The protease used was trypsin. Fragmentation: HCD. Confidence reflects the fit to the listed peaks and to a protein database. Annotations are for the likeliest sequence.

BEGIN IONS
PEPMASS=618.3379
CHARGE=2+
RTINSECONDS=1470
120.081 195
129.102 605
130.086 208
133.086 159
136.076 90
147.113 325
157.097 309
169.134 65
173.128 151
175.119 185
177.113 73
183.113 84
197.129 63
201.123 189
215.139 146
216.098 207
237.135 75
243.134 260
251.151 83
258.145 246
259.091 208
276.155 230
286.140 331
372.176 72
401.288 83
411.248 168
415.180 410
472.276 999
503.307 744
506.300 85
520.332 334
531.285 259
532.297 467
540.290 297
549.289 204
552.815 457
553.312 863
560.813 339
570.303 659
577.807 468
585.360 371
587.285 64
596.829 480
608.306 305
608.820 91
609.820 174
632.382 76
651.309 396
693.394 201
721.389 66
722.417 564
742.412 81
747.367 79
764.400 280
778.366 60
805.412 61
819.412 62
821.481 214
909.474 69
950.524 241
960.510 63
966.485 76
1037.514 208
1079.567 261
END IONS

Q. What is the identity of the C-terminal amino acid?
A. K, that is, lysine.

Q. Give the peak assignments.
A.
ion	m/z
a1	129.102
y1-NH3	130.086
y1	147.113
b1	157.097
internal-PV-CO	169.134
internal-PV	197.129
internal-VH	237.135
internal-HL	251.151
a2	258.145
internal-EE	259.091
y2	276.155
b2	286.140
y7++	411.248
b3	415.180
y4	472.276
y9-H2O++	531.285
y9++	540.290
y5	585.360
precursor-NH3++	609.820
b5	651.309
y6	722.417
b6	764.400
y7	821.481
y8	950.524
b8	960.510
y9	1079.567

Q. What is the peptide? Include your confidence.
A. {"[Carbamyl]-IEEVHLPVEK": 0.99}

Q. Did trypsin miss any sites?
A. No, none.